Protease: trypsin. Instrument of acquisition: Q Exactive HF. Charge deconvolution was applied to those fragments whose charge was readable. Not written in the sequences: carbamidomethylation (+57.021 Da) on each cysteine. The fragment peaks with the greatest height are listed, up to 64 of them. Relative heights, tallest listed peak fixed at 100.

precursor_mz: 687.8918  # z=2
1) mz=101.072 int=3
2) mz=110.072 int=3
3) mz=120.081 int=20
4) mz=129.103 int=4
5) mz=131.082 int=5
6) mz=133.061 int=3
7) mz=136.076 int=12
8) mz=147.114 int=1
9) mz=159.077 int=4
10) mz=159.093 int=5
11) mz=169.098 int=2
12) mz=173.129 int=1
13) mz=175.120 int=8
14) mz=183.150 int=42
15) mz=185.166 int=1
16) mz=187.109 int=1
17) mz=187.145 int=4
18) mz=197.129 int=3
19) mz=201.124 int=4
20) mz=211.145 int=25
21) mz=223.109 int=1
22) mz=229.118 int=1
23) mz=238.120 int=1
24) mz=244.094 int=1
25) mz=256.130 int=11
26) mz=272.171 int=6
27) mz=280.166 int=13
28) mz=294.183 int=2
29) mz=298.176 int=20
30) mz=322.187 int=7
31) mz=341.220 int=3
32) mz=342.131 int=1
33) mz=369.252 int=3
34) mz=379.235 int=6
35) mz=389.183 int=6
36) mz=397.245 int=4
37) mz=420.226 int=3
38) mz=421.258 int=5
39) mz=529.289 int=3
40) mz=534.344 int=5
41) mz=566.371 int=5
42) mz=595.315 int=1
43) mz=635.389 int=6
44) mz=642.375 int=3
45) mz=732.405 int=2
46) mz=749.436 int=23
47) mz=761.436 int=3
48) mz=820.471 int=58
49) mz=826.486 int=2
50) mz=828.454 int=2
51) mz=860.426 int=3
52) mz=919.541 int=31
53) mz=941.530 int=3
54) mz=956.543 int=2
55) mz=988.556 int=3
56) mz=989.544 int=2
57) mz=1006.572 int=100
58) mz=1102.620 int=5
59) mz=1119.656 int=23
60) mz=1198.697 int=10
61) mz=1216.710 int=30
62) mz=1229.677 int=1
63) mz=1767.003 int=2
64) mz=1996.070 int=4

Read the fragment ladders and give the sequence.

Precursor (2+) at m/z 687.8918: neutral mass 1373.769 Da.

y ladder as read from the C-terminus, with water plus a proton (19.018) as the base:
y1 175.120: +156.102 = R
y2 322.187: +147.067 = F
y3 421.258: +99.071 = V
y4 534.344: +113.086 = L/I
y5 635.389: +101.045 = T
y6 749.436: +114.047 = N
y7 820.471: +71.035 = A
y8 919.541: +99.070 = V
y9 1006.572: +87.031 = S
y10 1119.656: +113.084 = L/I
y11 1216.710: +97.054 = P
Delta (MH+ - last y): 158.07 = a gap (could be A + S, or G + T, in either order)

Reading the b ions from the N-terminus, with a proton (1.007) as the start:
b2 159.077: +158.070 = a gap (could be A + S, or G + T, in either order)
b3 256.130: +97.053 = P

Sequence with mass gaps: <158.070>PLSVANTLVFR. Mass does not tell L from I, so L stands for either.

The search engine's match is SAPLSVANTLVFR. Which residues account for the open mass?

SA weighs 158.069, for the gap of 158.070.
Calculated mass 1373.767 Da; observed 1373.769 Da.

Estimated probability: 99%
Explained peaks:
175.12,y1
322.19,y2
421.26,y3
534.34,y4
635.39,y5
749.44,y6
820.47,y7
919.54,y8
1006.57,y9
1119.66,y10
1216.71,y11
159.08,b2
256.13,b3
732.41,y6-NH3
988.56,y9-H2O
989.54,y9-NH3
1102.62,y10-NH3
1198.70,y11-H2O
238.12,b3-H2O
131.08,a2
169.10,int(AP)
173.13,int(LS-CO)
183.15,int(PL-CO)
187.11,int(SV)
201.12,int(LS)
211.15,int(PL)
280.17,int(PLS-H2O)
298.18,int(PLS)
397.25,int(PLSV)
120.08,Imm-F